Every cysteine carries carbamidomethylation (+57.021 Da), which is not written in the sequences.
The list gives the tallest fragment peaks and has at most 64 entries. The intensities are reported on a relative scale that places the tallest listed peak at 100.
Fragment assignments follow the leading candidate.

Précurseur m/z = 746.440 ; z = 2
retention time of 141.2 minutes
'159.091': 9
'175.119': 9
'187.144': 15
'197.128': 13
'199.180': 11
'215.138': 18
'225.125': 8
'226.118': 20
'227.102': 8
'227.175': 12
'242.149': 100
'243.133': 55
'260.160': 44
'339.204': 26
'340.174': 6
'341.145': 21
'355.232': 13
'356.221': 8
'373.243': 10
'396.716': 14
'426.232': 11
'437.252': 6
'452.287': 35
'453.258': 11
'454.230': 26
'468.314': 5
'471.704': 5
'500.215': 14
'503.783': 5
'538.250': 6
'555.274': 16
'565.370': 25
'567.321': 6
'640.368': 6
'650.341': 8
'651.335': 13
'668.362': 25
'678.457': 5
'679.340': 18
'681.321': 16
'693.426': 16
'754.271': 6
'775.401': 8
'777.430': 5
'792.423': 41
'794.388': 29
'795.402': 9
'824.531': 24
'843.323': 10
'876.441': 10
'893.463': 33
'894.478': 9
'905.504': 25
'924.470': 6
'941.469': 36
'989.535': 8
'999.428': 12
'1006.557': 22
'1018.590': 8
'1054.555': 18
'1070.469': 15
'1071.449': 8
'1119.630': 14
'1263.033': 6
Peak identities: [(187.144, "a2"), (197.128, "b2-18"), (215.138, "b2"), (242.149, "y2-18"), (243.133, "y2-17"), (260.160, "y2"), (339.204, "int(LPQ)"), (341.145, "int(PEN)"), (355.232, "y3-18"), (356.221, "y3-17"), (373.243, "y3"), (452.287, "int(LPQI)"), (454.230, "int(PENL)"), (468.314, "y4-18"), (538.250, "b5-17"), (555.274, "b5"), (565.370, "int(PQILL)"), (640.368, "a6"), (650.341, "b6-18"), (651.335, "b6-17"), (668.362, "b6"), (679.340, "int(PENLPQ)"), (693.426, "int(PQILLQ)"), (824.531, "y7"), (876.441, "b8-17"), (893.463, "b8"), (989.535, "b9-17"), (1006.557, "b9"), (1119.630, "b10")]
Peptide matches:
* ITPENLPQILLQL: 0.99
Elemental formula: C69H118N16O20; Theoretical neutral mass: 1490.8708 Da; Share of listed intensity explained: 60%; Bonds covered: 7 of 12; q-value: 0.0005; Neutral mass: 1490.865 Da

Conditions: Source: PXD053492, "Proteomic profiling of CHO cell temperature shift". This sample is of Cricetulus griseus origin. Conditions of this sample: strain: CHO-K1 (monoclonal antibody producing); material: cells; medium: SFM-II; treatment: temperature shift to 31 °C. Protease used: trypsin. Fragmentation by HCD; spectra measured on Orbitrap Eclipse.